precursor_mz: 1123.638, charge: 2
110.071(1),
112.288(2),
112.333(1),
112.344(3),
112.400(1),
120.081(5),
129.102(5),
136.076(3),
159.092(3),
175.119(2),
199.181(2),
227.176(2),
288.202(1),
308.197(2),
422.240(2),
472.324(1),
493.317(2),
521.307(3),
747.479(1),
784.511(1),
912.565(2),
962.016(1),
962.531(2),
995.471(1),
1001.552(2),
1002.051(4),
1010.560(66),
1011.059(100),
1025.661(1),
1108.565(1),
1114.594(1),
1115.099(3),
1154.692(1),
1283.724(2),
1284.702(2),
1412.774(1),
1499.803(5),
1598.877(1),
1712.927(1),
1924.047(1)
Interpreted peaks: 175.119 = y1; 199.181 = a2; 227.176 = b2; 288.202 = y2; 308.197 = int. LPP; 422.240 = int. PPLN; 472.324 = y4; 521.307 = int. PPLNV; 747.479 = b7; 784.511 = y7; 912.565 = y8; 1001.552 = y18-H2O(2+); 1002.051 = y18-NH3(2+); 1010.560 = y18(2+); 1011.059 = y18(2+) 13C; 1025.661 = y9; 1154.692 = y10; 1283.724 = y11; 1412.774 = y12; 1499.803 = y13; 1598.877 = y14; 1712.927 = y15
Candidate peptides: {"LLPPLNVSEEEIQQALAIIR": 0.90}
Modifications: none
Formula: C101H172N26O31
Intensity explained: 84%
Bonds covered: 13 of 19
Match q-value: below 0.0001
Taxon: Akkermansia muciniphila
Measured neutral mass: 2245.261 Da

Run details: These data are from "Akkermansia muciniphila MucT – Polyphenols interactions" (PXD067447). Derived from Akkermansia muciniphila ATCC BAA-835. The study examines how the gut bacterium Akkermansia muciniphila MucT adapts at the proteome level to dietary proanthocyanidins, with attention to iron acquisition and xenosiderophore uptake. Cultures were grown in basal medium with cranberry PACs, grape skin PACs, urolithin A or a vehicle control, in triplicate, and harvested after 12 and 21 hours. Recorded for this sample: strain: MucT (ATCC BAA-835); material: cells; medium: basal medium; treatment: vehicle control; time: 21 h. The digesting enzyme was trypsin. Instrument: Orbitrap Exploris 480, HCD.